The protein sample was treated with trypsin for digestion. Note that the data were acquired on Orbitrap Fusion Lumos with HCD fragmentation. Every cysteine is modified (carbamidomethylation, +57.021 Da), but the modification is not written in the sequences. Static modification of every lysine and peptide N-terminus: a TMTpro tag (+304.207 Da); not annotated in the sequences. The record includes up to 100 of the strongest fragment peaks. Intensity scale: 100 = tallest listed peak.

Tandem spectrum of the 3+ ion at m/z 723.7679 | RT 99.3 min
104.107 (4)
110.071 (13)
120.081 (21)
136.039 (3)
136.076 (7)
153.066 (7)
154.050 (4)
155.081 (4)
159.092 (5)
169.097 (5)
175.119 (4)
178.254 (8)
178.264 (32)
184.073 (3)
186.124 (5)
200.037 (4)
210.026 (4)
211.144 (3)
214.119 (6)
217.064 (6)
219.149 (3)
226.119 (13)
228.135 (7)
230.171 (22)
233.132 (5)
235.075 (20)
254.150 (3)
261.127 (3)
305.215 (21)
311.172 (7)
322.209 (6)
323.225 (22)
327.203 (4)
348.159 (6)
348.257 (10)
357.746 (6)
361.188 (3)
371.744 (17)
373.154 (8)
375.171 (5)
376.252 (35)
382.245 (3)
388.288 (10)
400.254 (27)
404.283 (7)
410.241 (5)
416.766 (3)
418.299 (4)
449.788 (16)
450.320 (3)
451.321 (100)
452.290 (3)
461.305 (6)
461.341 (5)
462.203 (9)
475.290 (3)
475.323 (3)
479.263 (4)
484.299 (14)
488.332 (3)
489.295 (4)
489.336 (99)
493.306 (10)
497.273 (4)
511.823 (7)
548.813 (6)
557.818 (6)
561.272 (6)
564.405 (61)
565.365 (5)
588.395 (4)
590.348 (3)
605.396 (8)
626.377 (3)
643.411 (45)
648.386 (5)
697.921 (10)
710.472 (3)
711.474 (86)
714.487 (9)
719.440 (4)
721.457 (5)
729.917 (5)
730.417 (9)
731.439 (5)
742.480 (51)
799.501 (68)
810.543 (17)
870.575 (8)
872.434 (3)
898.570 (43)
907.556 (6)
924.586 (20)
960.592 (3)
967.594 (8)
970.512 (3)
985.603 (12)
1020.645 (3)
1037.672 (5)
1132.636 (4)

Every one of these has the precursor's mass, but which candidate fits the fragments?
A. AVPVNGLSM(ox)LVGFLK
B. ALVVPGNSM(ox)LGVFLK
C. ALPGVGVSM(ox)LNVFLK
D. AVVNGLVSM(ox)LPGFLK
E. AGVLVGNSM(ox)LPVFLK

C, namely ALPGVGVSM(ox)LNVFLK.

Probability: 0.99
Ions assigned:
F immonium 120.081
PG internal 155.081
NV-CO internal 186.124
LP internal 211.144
NV internal 214.119
SM(ox)-H2O internal 217.064
LN internal 228.135
M(ox)L-CO internal 233.132
SM(ox) internal 235.075
PGV internal 254.150
M(ox)L internal 261.127
tag ion 305.215
PGVG internal 311.172
LNV internal 327.203
SM(ox)L internal 348.159
a(1) 348.257
NVF internal 361.188
M(ox)LN internal 375.171
b(1) 376.252
PGVGV internal 410.241
y(1) 451.321
a(2) 461.341
SM(ox)LN internal 462.203
b(2) 489.336
PGVGVS internal 497.273
y(2) 564.405
b(4) 643.411
y(3) 711.474
a(5) 714.487
b(5) 742.480
b(6) 799.501
y(4) 810.543
a(7) 870.575
b(7) 898.570
y(5)-NH3 907.556
y(5) 924.586
b(8)-H2O 967.594
b(8) 985.603
y(6)-NH3 1020.645
y(6) 1037.672
b(9) 1132.636